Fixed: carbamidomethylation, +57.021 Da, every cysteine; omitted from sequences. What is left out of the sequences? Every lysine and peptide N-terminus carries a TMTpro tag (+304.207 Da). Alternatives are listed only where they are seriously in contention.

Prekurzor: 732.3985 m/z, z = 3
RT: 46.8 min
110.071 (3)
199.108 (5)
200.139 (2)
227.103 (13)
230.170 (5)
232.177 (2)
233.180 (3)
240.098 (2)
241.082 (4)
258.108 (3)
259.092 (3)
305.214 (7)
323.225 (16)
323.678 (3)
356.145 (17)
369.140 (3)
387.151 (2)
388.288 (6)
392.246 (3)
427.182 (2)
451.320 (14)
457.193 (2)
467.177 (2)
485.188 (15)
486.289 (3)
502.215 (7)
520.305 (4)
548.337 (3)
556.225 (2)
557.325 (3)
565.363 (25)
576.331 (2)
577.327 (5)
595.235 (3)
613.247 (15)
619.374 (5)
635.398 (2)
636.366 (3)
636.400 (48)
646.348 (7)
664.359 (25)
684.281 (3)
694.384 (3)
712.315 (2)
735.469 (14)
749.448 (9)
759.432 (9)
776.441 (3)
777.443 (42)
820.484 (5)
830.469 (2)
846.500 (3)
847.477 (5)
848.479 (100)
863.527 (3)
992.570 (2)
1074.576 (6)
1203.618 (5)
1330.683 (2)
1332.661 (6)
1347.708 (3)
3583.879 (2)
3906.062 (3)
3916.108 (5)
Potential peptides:
  SQGSIAPEEEQVANK, 99%
Mods: only the fixed ones; Molecular formula: C81[13C]14H157N21[15N]4O33; Monoisotopic mass: 2194.1727 Da; Share of listed intensity explained: 84%; Bonds covered: 13 of 14; Order not fixed by the main ion series: P7-E8
Peak labels:
- int PE-CO, 199.108
- int PE, 227.103
- int EQ-H2O, 240.098
- int EE-H2O, 241.082
- int EQ, 258.108
- int EE, 259.092
- cleaved tag, 305.214
- int PEE, 356.145
- int EEQ-H2O, 369.140
- int EEQ, 387.151
- b1+, 392.246
- int APEE, 427.182
- y1+, 451.320
- int PEEE, 485.188
- b2+, 520.305
- y2-NH3+, 548.337
- y2+, 565.363
- b3+, 577.327
- int PEEEQ, 613.247
- y3-NH3+, 619.374
- a4+, 636.366
- y3+, 636.400
- b4-H2O+, 646.348
- b4+, 664.359
- int PEEEQV, 712.315
- y4+, 735.469
- a5+, 749.448
- b5-H2O+, 759.432
- b5+, 777.443
- a6+, 820.484
- b6-H2O+, 830.469
- y5-NH3+, 846.500
- b6+, 848.479
- y5+, 863.527
- y6+, 992.570
- b8+, 1074.576
- b9+, 1203.618
- y9-NH3+, 1330.683
- b10+, 1332.661
- y9+, 1347.708

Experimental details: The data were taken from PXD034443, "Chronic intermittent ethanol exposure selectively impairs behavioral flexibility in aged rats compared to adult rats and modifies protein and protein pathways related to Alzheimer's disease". The sample analysed here came from Rattus norvegicus. Proteins were subjected to digestion with trypsin. Recorded on Q Exactive HF.